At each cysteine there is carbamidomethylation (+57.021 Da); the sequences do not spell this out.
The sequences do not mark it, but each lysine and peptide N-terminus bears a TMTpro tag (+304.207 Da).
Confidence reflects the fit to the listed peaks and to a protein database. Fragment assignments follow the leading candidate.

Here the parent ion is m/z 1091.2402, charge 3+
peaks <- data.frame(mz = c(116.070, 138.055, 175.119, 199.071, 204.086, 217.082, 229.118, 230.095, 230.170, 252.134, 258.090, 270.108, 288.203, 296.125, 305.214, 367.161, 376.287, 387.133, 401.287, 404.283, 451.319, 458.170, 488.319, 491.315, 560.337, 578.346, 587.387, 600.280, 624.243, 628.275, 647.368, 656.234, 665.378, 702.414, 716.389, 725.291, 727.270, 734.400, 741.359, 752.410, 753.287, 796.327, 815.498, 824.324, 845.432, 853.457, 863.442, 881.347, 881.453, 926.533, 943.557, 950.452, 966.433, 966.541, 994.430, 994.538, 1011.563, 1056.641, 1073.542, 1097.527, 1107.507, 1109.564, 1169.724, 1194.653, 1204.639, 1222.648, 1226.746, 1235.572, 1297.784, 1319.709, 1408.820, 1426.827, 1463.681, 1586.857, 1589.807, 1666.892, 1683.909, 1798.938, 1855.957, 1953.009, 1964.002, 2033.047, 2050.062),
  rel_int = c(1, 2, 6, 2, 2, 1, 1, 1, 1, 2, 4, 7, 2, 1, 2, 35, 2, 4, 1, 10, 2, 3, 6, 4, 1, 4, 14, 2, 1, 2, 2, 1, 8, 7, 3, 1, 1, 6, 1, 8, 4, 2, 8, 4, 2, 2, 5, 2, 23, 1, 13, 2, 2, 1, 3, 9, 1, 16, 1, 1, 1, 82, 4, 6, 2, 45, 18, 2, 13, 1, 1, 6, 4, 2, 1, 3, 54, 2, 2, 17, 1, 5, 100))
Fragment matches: 175.12 is y1+, 288.20 is y2+, 401.29 is y3+, 488.32 is y4+, 587.39 is y5+, 702.41 is y6+, 815.50 is y7+, 943.56 is y8+, 1056.64 is y9+, 1169.72 is y10+, 1226.75 is y11+, 1297.78 is y12+, 1426.83 is y13+, 1586.86 is y14+, 1683.91 is y15+, 1798.94 is y16+, 1855.96 is y17+, 1953.01 is y18+, 2050.06 is y19+, 404.28 is b1+, 491.32 is b2+, 578.35 is b3+, 665.38 is b4+, 752.41 is b5+, 881.45 is b6+, 994.54 is b7+, 1109.56 is b8+, 1222.65 is b9+, 1319.71 is b10+, 926.53 is y8-NH3+, 1408.82 is y13-H2O+, 1666.89 is y15-NH3+, 2033.05 is y19-NH3+, 560.34 is b3-H2O+, 647.37 is b4-H2O+, 734.40 is b5-H2O+, 863.44 is b6-H2O+, 1204.64 is b9-H2O+, 376.29 is a1+, 853.46 is a6+, 966.54 is a7+, 1194.65 is a9+, 199.07 is int SE-H2O, 217.08 is int SE, 229.12 is int LD, 230.10 is int PC-CO, 252.13 is int PPG, 258.09 is int PC, 270.11 is int PGD, 367.16 is int PPGD, 387.13 is int PCE, 458.17 is int PCEA, 624.24 is int PPGDPC, 628.28 is int PCEAGL, 656.23 is int PGDPCE, 305.21 is tag ion
Proposed peptide: VSSSSELDLPPGDPCEAGLLQLDVSLLR
Reliability: confident, 99%
PTMs: only the fixed ones
Monoisotopic mass: 3270.6978 Da
Error: +0.3 ppm
Intensity explained: 92%
Bonds covered: 27 of 27
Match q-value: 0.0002
Source protein: Unconventional myosin-XVIIIa (Myo18a, D3ZFD0)
Location: 1056-1083
Observed mass: 3270.699 Da
Residues whose order the peaks leave open: none

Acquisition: organism=Rattus norvegicus. Sample conditions: material: hippocampus; time: aged (70 weeks old at start); tmt mix: ethanol gavage and water gavage rats; fraction: 21. Enzyme: trypsin. The instrument was Q Exactive HF.